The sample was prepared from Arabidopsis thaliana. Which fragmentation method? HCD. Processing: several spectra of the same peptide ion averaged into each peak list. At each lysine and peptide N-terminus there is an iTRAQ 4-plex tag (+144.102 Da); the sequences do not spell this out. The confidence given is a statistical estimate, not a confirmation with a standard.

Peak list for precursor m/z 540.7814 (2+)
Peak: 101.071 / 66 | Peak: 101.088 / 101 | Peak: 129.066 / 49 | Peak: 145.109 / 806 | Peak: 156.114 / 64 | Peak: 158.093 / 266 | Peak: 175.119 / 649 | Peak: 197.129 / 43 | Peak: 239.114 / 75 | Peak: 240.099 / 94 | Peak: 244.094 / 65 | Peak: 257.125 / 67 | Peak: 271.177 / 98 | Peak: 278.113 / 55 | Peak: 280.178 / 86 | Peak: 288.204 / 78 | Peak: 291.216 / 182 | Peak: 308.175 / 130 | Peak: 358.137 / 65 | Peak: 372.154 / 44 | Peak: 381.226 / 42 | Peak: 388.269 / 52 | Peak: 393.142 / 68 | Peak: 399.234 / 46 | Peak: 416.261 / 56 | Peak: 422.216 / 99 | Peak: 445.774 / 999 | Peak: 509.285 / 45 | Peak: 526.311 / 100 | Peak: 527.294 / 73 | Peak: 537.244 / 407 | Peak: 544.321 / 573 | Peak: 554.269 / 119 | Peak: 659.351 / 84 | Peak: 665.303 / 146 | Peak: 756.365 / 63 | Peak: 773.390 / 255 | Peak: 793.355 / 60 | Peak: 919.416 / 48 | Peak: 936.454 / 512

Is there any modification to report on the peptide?
No, nothing to report.

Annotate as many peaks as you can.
[(175.119, "y1"), (288.204, "y2"), (416.261, "y3"), (544.321, "y4"), (659.351, "y5"), (773.390, "y6"), (308.175, "b1"), (422.216, "b2"), (537.244, "b3"), (665.303, "b4"), (793.355, "b5"), (158.093, "y1-NH3"), (271.177, "y2-NH3"), (399.234, "y3-NH3"), (526.311, "y4-H2O"), (527.294, "y4-NH3"), (756.365, "y6-NH3"), (280.178, "a1"), (244.094, "internal DQ"), (257.125, "internal QQ"), (358.137, "internal NDQ"), (372.154, "internal DQQ"), (101.071, "immonium Q"), (145.109, "intact tag")]

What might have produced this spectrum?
{"YNDQQLR": 0.99}

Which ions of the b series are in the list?
b1, b2, b3, b4 and b5.

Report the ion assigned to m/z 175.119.
m/z 175.119, ion y1, the last residue (R), charge 1+.

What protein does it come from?
Large ribosomal subunit protein uL1c (RPL1, Q9LY66), residues 162 to 168.

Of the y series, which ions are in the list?
y1, y2, y3, y4, y5 and y6.